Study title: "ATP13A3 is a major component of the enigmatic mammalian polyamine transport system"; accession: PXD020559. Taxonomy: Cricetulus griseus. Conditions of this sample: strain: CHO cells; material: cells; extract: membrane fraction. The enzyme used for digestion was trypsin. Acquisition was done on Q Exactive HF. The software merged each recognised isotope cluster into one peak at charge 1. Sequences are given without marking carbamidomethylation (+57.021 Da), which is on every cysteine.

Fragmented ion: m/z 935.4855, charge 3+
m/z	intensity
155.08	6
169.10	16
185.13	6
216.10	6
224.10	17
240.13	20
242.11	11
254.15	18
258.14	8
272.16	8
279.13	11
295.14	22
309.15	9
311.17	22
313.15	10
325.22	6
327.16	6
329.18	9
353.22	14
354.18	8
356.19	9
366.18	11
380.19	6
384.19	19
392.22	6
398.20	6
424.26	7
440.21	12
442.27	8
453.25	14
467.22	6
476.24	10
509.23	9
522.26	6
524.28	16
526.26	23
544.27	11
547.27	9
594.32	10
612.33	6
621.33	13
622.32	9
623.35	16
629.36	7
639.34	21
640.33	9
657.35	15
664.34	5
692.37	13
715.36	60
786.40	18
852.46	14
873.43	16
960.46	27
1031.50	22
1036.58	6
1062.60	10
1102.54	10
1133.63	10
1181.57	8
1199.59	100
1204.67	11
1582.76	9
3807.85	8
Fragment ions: 1199.59 (y13) | 715.36 (y7) | 960.46 (y10) | 311.17 (int(AAPA)) | 1031.50 (y11) | 240.13 (int(AAP)) | 384.19 (int(PGSAA)) | 786.40 (y8) | 254.15 (b3-H2O) | 224.10 (int(PGS-H2O)) | 169.10 (int(PA)) | 873.43 (y9) | 353.22 (b4-H2O) | 453.25 (int(PAGGAV)) | 440.21 (int(PAAAE)) | 1204.67 (b15-H2O) | 242.11 (int(PGS)) | 1102.54 (y12) | 313.15 (int(APGS)) | 476.24 (y4) | 1062.60 (b13-H2O) | 1133.63 (b14-H2O) | 329.18 (int(AVSA)) | 1582.76 (y18) | 547.27 (y5) | 272.16 (b3) | 258.14 (y2-H2O) | 1181.57 (y13-H2O) | 354.18 (int(PAGGA)) | 185.13 (b2) | 155.08 (int(PG)) | 327.16 (int(SAAP)) | 216.10 (int(GSA))
Assignment: LASVPAGGAVAVSAAPGSAAPAASSAPAAAEEK - 0.90
Calculated mass: 2803.4352 Da | Precursor mass error: -0.2 ppm | Backbone bonds with an ion: 12 of 32 | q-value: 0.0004 | Measured neutral mass: 2803.435 Da | Stretches of unproven order: L1-A2, V4-A15, P16-A20, P27-A28, A30-K33